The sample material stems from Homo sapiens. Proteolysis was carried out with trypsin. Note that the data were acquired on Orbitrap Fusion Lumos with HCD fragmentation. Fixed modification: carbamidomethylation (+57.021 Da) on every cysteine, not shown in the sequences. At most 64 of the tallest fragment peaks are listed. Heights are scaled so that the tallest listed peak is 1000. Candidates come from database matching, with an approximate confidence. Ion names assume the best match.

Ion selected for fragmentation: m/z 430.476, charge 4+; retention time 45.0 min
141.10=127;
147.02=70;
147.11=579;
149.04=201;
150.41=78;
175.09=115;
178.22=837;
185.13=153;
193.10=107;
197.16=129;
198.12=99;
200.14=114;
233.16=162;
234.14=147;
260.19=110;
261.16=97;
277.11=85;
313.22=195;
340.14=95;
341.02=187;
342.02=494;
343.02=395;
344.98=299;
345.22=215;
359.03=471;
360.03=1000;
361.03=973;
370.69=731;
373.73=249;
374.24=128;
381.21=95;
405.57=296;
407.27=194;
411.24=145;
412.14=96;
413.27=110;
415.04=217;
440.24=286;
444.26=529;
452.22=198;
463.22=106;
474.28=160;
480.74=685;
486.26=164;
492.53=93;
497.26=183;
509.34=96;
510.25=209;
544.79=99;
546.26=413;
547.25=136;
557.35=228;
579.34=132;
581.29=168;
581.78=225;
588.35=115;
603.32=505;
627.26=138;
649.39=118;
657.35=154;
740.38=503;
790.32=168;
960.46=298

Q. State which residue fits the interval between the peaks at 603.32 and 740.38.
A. With a residue mass of 137.06, histidine (H) matches the gap of 137.06.

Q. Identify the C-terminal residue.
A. It is arginine (R).

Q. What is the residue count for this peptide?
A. It contains 14 residues.

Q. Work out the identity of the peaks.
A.
200.14 b2
313.22 b3
370.69 y5(2+)
444.26 b4
452.22 y6(2+)
474.28 y3
480.74 y7(2+)
546.26 y8(2+)
557.35 b5
581.78 y9(2+)
603.32 y4
740.38 y5
960.46 y7

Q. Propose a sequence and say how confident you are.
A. KALMLAMGYHEK(+114.04)GR
Certainty: confident
Other candidates: none close

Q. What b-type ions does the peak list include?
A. b2, b3, b4 and b5.

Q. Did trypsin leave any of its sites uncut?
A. Missed after K1; count 1.

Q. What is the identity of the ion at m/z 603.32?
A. m/z 603.32 corresponds to y4, i.e. the last 4 residues (EKGR), charge 1+.